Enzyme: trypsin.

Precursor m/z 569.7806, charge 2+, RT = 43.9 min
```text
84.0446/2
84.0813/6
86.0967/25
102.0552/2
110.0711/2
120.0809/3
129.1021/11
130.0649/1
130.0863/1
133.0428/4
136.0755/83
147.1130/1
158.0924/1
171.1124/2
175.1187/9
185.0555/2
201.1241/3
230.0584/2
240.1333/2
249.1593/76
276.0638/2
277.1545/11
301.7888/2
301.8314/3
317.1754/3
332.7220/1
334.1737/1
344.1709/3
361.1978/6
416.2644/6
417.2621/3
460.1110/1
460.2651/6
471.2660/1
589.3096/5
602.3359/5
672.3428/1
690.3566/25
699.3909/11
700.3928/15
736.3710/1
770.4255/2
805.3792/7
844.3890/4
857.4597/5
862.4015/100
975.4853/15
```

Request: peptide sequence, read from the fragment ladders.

The precursor's neutral mass is 1137.547 Da, given m/z 569.7806 and charge 2+.

y series | from C-terminus | start H2O + H+ (19.018):
y1 175.1187: +156.1009 = R
y2 361.1978: +186.0791 = W
y3 460.2651: +99.0673 = V
y4 589.3096: +129.0445 = E
y5 690.3566: +101.0470 = T
y6 805.3792: +115.0226 = D
y7 862.4015: +57.0223 = G
y8 975.4853: +113.0838 = L/I
Final y -> MH+: 163.07 = Y

From a start of one proton (1.007), the b ions read from the N-terminal end:
b2 277.1545: +276.1472 = maybe L/I + Y; order not shown
b3 334.1737: +57.0192 = G

YLGDTEVWR matches; calculated mass 1137.545 Da. The masses do not tell L from I, so that choice is not read from the ladders.

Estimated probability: 0.99
Annotated peaks: y7 = 862.4015, Y immonium = 136.0755, a2 = 249.1593, L/I immonium = 86.0967, y5 = 690.3566, y8 = 975.4853, b2 = 277.1545, y1 = 175.1187, y6 = 805.3792, y3 = 460.2651, y2 = 361.1978, y4 = 589.3096, y7-18 = 844.3890, y2-17 = 344.1709, internal-LG = 171.1124, E-18 immonium = 84.0446, E immonium = 102.0552, y1-17 = 158.0924, b3 = 334.1737, y5-18 = 672.3428